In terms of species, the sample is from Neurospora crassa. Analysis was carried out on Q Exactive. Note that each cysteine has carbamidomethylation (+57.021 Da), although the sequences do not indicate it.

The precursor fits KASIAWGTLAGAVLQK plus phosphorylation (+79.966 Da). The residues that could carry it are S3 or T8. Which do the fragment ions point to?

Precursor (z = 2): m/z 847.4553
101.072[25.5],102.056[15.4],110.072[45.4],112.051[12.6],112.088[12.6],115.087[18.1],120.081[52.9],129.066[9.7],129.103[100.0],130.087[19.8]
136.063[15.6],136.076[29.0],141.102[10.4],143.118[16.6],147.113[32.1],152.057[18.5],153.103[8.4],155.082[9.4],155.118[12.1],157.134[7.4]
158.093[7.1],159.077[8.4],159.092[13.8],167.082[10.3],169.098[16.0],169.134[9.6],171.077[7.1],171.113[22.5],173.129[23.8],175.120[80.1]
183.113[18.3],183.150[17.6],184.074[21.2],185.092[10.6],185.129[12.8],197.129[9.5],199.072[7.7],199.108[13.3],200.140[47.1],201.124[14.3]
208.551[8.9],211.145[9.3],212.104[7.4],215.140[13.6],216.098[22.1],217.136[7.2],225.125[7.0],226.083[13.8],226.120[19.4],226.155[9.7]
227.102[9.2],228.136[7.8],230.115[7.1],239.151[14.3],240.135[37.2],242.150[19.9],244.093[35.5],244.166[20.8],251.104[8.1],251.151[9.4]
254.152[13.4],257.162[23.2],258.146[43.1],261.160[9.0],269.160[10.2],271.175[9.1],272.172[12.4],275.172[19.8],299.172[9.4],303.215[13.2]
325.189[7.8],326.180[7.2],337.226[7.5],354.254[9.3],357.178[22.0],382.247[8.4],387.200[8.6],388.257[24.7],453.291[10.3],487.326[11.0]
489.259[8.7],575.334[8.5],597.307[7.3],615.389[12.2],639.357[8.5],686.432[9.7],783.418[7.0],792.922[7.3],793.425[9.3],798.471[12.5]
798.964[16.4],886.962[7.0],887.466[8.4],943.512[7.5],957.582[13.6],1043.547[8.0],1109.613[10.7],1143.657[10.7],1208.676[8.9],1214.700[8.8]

The modification is placed on S3, which gives KAS(+79.97)IAWGTLAGAVLQK. S3 fits y10 at 957.582, y11 at 1143.657 and y12 at 1214.700; the alternative, T8, fails to.

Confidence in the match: 99%
Fragment assignments:
129.103 y1-18
200.140 b2
258.146 y2-17
147.113 y1
101.072 immonium Q
388.257 y3
257.162 y2-18
242.150 int LAG
130.087 y1-17
275.172 y2
183.113 b2-17
798.964 prec-98(2+)+i
159.092 immonium W
957.582 y10
798.471 prec-98(2+)
615.389 y6
487.326 y4
1143.657 y11
1109.613 b12-98
269.160 b3-98
686.432 y7
299.172 int AGAV
1208.676 b13-98
1214.700 y12
639.357 b6-98
382.247 b4-98
228.136 int GAV
783.418 y15(2+)